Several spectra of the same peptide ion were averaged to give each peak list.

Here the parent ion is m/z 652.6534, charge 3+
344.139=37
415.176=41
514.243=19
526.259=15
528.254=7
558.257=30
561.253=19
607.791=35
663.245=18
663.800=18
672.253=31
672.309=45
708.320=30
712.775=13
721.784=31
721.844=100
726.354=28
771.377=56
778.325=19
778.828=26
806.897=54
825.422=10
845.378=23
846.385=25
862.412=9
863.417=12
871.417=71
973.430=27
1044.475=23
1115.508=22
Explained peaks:
561.253 → y5
708.320 → y6 +F
845.378 → y7 +H
973.430 → y8 +Q
1044.475 → y9 +A
1115.508 → y10 +A
558.257 → y10(2+)
607.791 → y11(2+) +V
672.309 → y12(2+) +E
721.844 → y13(2+) +V
771.377 → y14(2+) +V
806.897 → y15(2+) +A
871.417 → y16(2+) +E
344.139 → b3 +DVE
415.176 → b4 +A
514.243 → b5 +V
663.800 → y12-17(2+)
862.412 → y16-18(2+)
Candidate sequences:
1) DVEAVVEVAAQHFVGDDR (99%)
Mods: none
Matched intensity: 74%
Bond coverage: 12 of 17

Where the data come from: Biological source: Zea mays. Fragment ions were generated by CID.